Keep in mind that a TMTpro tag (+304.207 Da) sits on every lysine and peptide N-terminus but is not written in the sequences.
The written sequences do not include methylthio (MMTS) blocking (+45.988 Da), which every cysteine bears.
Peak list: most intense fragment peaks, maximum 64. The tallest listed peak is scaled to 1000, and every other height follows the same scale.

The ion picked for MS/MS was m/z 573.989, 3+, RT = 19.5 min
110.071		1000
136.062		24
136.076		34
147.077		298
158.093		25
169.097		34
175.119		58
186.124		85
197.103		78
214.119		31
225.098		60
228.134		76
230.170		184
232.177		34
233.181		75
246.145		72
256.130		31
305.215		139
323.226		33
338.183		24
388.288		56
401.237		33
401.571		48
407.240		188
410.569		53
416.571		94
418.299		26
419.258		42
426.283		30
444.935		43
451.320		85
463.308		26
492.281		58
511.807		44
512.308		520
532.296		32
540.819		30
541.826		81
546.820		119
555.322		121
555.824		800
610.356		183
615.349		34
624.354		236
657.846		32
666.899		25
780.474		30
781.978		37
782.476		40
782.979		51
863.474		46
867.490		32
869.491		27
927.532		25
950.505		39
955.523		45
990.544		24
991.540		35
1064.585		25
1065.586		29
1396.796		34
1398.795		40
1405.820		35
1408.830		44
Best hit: NKGDSHLNVQ
Reliability: high
Theoretical neutral mass: 1718.9561 Da; Intensity explained: 60%; Termini: one end was not made by the enzyme; Order not shown by the fragments: G3-D4, L7-N8
Annotation: 110.071 is imm(H); 147.077 is y1+; 186.124 is int NV-CO; 197.103 is int SH-CO; 214.119 is int NV; 225.098 is int SH; 228.134 is y2-H2O+; 246.145 is y2+; 305.215 is cleaved tag; 338.183 is int SHL; 419.258 is b1+; 426.283 is b2++; 512.308 is b4++; 546.820 is b5-H2O++; 555.824 is b5++; 615.349 is b6-H2O++; 624.354 is b6++

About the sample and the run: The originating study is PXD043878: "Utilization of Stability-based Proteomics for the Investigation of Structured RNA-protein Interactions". The analysed material came from Homo sapiens. Recorded for this sample: strain: LNCaP; material: nuclear lysate. enzyme=trypsin. Fragmentation was carried out by HCD, with Orbitrap Exploris 480 as the instrument.